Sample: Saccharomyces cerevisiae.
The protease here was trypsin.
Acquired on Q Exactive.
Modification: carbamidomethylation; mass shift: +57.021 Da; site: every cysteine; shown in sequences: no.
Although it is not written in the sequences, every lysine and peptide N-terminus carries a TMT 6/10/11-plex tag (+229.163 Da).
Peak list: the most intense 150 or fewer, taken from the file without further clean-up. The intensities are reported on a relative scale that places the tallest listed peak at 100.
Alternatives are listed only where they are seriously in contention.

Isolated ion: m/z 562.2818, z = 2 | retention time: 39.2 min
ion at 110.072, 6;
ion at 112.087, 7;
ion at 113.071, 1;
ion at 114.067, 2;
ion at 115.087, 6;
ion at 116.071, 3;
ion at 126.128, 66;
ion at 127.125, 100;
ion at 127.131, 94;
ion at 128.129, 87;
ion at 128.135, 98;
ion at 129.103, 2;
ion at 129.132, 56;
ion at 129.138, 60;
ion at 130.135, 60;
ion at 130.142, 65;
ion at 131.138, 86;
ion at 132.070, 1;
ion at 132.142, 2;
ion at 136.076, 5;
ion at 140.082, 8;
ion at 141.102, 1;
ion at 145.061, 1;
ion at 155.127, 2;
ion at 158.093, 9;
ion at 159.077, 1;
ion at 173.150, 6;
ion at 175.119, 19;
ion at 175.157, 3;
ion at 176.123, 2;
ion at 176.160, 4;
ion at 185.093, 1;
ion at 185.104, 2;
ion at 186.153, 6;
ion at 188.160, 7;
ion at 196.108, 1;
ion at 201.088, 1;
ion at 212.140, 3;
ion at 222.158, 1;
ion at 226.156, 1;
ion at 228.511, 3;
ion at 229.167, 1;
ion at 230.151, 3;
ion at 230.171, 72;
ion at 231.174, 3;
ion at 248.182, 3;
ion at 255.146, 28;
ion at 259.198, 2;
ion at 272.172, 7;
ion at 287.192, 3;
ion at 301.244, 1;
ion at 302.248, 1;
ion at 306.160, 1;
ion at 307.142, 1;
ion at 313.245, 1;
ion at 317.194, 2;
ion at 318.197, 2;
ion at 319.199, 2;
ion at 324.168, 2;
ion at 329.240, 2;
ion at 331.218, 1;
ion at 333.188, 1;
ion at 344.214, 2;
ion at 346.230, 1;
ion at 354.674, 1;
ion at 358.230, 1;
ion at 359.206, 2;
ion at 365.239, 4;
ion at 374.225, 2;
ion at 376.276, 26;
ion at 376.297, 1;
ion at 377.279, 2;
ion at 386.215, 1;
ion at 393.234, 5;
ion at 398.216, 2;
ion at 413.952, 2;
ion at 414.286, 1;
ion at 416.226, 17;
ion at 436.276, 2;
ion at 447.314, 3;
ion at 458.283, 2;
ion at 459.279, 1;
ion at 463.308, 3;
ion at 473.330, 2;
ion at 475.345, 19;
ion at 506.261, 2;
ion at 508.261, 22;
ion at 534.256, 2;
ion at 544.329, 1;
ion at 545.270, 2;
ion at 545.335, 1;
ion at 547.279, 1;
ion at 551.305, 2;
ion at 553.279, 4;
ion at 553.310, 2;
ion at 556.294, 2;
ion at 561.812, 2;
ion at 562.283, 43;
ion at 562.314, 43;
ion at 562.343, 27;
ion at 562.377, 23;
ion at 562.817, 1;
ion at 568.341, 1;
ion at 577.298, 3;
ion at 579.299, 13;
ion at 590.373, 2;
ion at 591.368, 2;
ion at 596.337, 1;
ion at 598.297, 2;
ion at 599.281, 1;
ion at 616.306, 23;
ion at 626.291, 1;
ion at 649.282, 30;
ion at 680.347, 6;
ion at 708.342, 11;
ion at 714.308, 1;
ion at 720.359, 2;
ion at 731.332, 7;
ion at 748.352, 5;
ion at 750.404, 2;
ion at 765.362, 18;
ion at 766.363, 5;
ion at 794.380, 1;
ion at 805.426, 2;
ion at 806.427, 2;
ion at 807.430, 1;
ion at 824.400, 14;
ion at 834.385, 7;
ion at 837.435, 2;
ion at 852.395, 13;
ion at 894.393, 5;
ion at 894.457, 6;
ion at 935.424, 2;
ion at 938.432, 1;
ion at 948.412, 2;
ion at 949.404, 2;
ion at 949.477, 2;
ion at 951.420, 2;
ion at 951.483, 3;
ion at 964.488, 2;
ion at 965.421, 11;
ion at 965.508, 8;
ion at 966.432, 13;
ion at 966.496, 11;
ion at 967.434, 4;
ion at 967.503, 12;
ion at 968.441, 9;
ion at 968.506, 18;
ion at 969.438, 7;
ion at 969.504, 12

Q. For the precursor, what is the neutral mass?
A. Mass (neutral) 1122.549 Da, computed as (m/z − 1.00728) × 2.

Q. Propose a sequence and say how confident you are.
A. YDAEGSPR
Posterior probability: 99%

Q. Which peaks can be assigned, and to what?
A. [(175.119, "y1"), (272.172, "y2"), (359.206, "y3"), (416.226, "y4"), (545.270, "y5"), (616.306, "y6"), (731.332, "y7"), (393.234, "b1"), (508.261, "b2"), (579.299, "b3"), (708.342, "b4"), (765.362, "b5"), (852.395, "b6"), (158.093, "y1-NH3"), (255.146, "y2-NH3"), (398.216, "y4-H2O"), (598.297, "y6-H2O"), (599.281, "y6-NH3"), (714.308, "y7-NH3"), (834.385, "b6-H2O"), (365.239, "a1"), (551.305, "a3"), (680.347, "a4"), (824.400, "a6"), (553.279, "prec-H2O(2+)"), (562.283, "prec(2+)"), (112.087, "imm R-NH3"), (136.076, "imm Y"), (230.171, "tag ion"), (126.128, "tag reporter"), (127.125, "tag reporter"), (127.131, "tag reporter"), (128.129, "tag reporter"), (128.135, "tag reporter"), (129.132, "tag reporter"), (129.138, "tag reporter"), (130.135, "tag reporter"), (130.142, "tag reporter"), (131.138, "tag reporter"), (132.142, "tag reporter 13C"), (176.123, "y1 13C"), (231.174, "tag ion 13C"), (766.363, "b5 13C")]

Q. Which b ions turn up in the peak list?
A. b1, b2, b3, b4, b5 and b6.

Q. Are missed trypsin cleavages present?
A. None present.